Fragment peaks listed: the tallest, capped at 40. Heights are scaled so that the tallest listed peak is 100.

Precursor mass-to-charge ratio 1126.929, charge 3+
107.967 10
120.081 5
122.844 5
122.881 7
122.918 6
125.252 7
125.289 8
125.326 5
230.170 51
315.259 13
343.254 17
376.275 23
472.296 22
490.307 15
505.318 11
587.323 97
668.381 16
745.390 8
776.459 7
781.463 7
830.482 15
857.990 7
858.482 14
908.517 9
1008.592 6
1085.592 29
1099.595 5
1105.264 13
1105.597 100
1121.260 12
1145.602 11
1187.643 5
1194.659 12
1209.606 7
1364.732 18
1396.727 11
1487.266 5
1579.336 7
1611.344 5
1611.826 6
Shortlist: {"(+229.16)-IEN(+0.98)GTIM(+15.99)GFPGAETYK(+229.16)GENLLYEK(+229.16)": "99%"}
Chemical formula: C144[13C]12H243N30[15N]3O47S
Theoretical neutral mass: 3377.7673 Da
Matched intensity: 84%
Backbone bonds with an ion: 16 of 23
Residues whose order the peaks leave open: G4-T5, G8-F9, P10-E13, G17-E18, N19-L20
What each peak is: immonium F = 120.081, intact tag = 230.170, a1 = 315.259, b1 = 343.254, y1 = 376.275, b2 = 472.296, y2 = 505.318, b3 = 587.323, y3 = 668.381, b5 = 745.390, y9++ = 776.459, y4 = 781.463, a6 = 830.482, y10++ = 857.990, b6 = 858.482, y11++ = 908.517, y6 = 1008.592, y15++ = 1085.592, parent-CH4SO+++ = 1105.597, parent-NH3+++ = 1121.260, b9-CH4SO = 1145.602, y17++ = 1187.643, y8 = 1194.659, b9 = 1209.606, y21-CH4SO++ = 1364.732, y21++ = 1396.727

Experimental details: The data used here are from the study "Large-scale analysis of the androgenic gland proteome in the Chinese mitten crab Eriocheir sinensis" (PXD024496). Species of origin: Eriocheir sinensis. Recorded for this sample: material: androgenic gland. The peptides result from digestion with trypsin. Spectra were recorded on Q Exactive HF using HCD fragmentation.